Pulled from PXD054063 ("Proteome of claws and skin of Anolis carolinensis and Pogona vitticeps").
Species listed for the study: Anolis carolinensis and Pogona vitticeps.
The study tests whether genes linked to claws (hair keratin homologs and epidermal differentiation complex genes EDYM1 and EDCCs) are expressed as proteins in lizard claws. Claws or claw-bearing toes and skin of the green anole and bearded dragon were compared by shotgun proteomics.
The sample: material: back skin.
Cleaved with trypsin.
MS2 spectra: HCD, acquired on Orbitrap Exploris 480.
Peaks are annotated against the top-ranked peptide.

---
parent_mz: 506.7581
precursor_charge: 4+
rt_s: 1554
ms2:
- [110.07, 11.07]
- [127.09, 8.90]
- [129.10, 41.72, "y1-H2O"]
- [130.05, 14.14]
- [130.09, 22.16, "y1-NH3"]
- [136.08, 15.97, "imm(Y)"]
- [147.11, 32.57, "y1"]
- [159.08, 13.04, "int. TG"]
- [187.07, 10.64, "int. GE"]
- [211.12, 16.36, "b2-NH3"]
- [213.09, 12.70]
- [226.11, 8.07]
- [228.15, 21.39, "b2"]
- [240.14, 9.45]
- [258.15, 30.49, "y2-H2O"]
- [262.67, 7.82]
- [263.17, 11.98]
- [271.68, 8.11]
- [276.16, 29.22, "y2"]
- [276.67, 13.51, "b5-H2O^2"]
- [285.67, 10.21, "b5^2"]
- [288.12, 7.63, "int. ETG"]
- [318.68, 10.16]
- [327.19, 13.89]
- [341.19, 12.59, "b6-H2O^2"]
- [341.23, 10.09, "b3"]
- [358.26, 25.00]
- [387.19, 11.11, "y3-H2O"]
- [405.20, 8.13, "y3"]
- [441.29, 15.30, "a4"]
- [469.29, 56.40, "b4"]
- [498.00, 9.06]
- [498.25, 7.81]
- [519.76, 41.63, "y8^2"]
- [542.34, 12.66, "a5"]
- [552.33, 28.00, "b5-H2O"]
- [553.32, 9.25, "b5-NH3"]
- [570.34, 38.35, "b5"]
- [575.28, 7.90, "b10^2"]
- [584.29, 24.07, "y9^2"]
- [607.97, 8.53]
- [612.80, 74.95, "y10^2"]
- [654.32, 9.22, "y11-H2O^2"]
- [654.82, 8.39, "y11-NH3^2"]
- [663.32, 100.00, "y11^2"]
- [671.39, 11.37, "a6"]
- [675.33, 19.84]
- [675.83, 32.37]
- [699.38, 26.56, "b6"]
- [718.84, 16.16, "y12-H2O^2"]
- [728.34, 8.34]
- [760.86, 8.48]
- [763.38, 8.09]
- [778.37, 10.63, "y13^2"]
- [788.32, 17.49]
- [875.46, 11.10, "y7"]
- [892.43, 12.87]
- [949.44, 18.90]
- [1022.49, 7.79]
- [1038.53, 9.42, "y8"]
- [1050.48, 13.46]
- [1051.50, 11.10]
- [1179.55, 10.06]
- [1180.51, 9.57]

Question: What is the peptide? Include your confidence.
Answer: ARLQTETGEYSRQVEEK
Match confidence: 0.99

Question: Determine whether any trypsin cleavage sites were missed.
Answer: The enzyme failed to cut after R2 and R12, giving a count of 2.